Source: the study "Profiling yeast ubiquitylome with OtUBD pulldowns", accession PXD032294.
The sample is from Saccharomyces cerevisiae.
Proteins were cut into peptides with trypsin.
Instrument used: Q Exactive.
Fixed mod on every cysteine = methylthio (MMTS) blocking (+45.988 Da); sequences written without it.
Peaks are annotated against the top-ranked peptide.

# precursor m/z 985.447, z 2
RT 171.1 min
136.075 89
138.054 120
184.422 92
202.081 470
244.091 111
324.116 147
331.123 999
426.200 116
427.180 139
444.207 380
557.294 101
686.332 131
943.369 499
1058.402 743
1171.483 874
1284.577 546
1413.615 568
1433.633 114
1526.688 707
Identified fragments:
  331.123 b(3)+
  1171.483 y(9)+
  1058.402 y(8)+
  1526.688 y(12)+
  1413.615 y(11)+
  1284.577 y(10)+
  943.369 y(7)+
  202.081 b(2)+
  444.207 b(4)+
  324.116 y(2)+
  427.180 b(4)-NH3+
  686.332 b(6)+
  426.200 b(4)-H2O+
  244.091 internal NE
  557.294 b(5)+
ID: SNEILEIIDSFQQECR [90%]
Chemical formula: C82H132N22O30S2; Intensity explained: 94%; Cleavages seen: 9 of 15; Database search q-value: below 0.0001; Protein match: tRNA-dihydrouridine(47) synthase [NAD(P)(+)] (DUS3, Q06053); Precursor neutral mass: 1968.879 Da; Order taken from the database: S1-N2, S10-E14, C15-R16